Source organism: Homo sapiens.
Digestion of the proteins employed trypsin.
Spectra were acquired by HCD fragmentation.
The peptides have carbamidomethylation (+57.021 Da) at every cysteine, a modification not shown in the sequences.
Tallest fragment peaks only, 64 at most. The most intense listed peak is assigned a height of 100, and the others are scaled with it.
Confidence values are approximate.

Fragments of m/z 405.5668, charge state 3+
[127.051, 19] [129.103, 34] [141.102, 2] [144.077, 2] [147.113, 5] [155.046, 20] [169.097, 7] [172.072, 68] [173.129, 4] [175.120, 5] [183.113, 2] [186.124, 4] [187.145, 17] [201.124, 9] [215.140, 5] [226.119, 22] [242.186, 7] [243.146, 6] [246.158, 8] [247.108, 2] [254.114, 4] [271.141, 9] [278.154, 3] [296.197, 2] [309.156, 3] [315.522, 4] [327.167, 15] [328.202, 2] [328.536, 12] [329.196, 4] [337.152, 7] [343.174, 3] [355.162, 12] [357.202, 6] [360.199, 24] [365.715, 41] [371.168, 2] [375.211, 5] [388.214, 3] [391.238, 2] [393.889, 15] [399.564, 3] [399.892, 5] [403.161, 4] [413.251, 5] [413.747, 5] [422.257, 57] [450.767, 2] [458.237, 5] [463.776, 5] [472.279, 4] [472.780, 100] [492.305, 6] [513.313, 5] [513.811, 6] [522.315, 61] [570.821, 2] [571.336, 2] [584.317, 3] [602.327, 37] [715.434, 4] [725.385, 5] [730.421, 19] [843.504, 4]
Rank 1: GNVTLKELNAR
Reliability: 0.99
PTMs: none; Formula: C51H91N17O17; Mass error: +0.6 ppm; Intensity explained: 76%; Bonds covered: 8 of 10; Protein match: Small COPII coat GTPase SAR1A (SAR1A, Q9NR31); Location: 161-171; Protein's organism: Homo sapiens; Order not fixed by the main ion series: G1-N2, E7-L8
Assignments: 144.077 is a2; 155.046 is b2-NH3; 172.072 is b2; 173.129 is internal VT-CO; 175.120 is y1; 183.113 is internal VT-H2O; 187.145 is internal TL-CO; 201.124 is internal VT; 215.140 is internal TL; 242.186 is internal LK; 243.146 is a3; 246.158 is y2; 254.114 is b3-NH3; 271.141 is b3; 315.522 is y8+++; 343.174 is y3-NH3; 355.162 is b4-NH3; 357.202 is y6-NH3++; 360.199 is y3; 365.715 is y6++; 399.564 is prec-H2O+++; 399.892 is prec-NH3+++; 413.251 is y7-H2O++; 413.747 is y7-NH3++; 422.257 is y7++; 463.776 is y8-H2O++; 472.279 is internal TLKE; 472.780 is y8++; 513.313 is y9-H2O++; 513.811 is y9-H2O++ iso1; 522.315 is y9++; 570.821 is y10-NH3++; 584.317 is y5-H2O; 602.327 is y5; 725.385 is b7-NH3; 730.421 is y6; 843.504 is y7